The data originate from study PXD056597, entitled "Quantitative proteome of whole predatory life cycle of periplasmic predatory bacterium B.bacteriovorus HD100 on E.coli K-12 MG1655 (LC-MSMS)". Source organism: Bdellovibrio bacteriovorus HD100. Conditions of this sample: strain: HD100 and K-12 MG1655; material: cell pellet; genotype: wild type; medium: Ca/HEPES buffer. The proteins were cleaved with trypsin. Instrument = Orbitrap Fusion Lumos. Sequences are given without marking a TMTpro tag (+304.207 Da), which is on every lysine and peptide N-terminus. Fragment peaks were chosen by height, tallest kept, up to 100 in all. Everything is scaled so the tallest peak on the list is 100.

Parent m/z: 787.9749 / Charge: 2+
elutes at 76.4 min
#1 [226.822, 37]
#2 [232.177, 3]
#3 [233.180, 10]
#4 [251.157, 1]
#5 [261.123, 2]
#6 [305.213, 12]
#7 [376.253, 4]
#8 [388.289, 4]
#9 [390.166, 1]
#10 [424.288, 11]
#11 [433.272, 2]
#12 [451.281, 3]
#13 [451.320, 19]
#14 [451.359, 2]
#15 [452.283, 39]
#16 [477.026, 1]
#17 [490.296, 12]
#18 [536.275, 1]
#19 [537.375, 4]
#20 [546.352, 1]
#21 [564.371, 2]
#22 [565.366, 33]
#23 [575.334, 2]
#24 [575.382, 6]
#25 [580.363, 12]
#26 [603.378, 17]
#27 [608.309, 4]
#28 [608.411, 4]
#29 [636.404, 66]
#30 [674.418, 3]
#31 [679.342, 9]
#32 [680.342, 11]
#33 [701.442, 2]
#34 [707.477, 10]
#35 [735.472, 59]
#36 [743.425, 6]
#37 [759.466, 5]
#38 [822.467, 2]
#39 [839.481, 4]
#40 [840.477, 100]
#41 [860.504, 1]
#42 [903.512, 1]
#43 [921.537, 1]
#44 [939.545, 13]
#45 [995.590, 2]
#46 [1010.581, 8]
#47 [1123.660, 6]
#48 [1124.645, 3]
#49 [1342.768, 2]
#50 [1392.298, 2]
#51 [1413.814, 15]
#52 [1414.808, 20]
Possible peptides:
* FIAVPYEK - very high
Modifications: only the fixed ones | Mass error: -0.8 ppm | Share of listed intensity explained: 68% | Taxon: Bdellovibrio bacteriovorus | Measured neutral mass: 1573.935 Da
Interpreted peaks: 840.477 = y4+, 636.404 = b3+, 735.472 = b4+, 452.283 = b1+, 565.366 = b2+, 451.320 = y1+, 939.545 = y5+, 305.213 = tag ion, 580.363 = y2+, 424.288 = a1+, 707.477 = a4+, 1010.581 = y6+, 743.425 = y3+, 1123.660 = y7+, 608.411 = a3+, 537.375 = a2+, 995.590 = b6+, 261.123 = internal PY, 822.467 = y4-H2O+, 921.537 = y5-H2O+, 390.166 = internal PYE